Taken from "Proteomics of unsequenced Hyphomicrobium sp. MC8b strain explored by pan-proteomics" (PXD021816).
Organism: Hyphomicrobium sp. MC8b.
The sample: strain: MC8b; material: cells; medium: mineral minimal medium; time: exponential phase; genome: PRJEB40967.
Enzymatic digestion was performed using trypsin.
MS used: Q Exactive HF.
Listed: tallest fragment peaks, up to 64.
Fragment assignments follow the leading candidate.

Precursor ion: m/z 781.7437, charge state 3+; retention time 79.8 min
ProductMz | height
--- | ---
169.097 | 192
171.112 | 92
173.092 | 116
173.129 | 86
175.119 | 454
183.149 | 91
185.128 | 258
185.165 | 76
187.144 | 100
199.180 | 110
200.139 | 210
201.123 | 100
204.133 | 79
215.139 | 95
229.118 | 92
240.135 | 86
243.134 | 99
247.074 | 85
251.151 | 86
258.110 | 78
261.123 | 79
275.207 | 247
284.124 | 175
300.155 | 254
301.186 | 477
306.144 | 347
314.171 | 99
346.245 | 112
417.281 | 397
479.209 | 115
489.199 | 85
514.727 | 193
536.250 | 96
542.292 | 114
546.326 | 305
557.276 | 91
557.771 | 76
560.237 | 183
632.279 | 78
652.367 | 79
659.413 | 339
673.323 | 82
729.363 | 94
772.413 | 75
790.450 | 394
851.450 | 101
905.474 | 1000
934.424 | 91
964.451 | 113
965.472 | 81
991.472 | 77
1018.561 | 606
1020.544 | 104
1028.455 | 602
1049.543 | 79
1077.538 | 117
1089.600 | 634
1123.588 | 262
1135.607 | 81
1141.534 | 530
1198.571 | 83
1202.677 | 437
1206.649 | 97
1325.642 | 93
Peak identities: 275.207 is y(2); 346.245 is y(3); 417.281 is y(4); 546.326 is y(5); 659.413 is y(6); 790.450 is y(7); 905.474 is y(8); 1018.561 is y(9); 1089.600 is y(10); 1202.677 is y(11); 306.144 is b(3); 479.209 is b(9)^2+; 1028.455 is b(10); 514.727 is b(10)^2+; 1141.534 is b(11); 1325.642 is b(13); 536.250 is b(5)-CH4SO; 964.451 is b(10)-CH4SO; 1077.538 is b(11)-CH4SO; 185.128 is int(AI); 200.139 is int(AK); 201.123 is int(LD-CO); 215.139 is int(IE-CO); 229.118 is int(LD); 243.134 is int(IE); 247.074 is int(DM); 300.155 is int(DAI); 314.171 is int(IEA); 489.199 is int(DMIE)
Putative IDs:
  TGFFM(ox)GGKDAILALDMIEAAKK, 0.99
Mods: oxidation on M5
Share of listed intensity explained: 65%
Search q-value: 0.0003
Observed mass: 2342.209 Da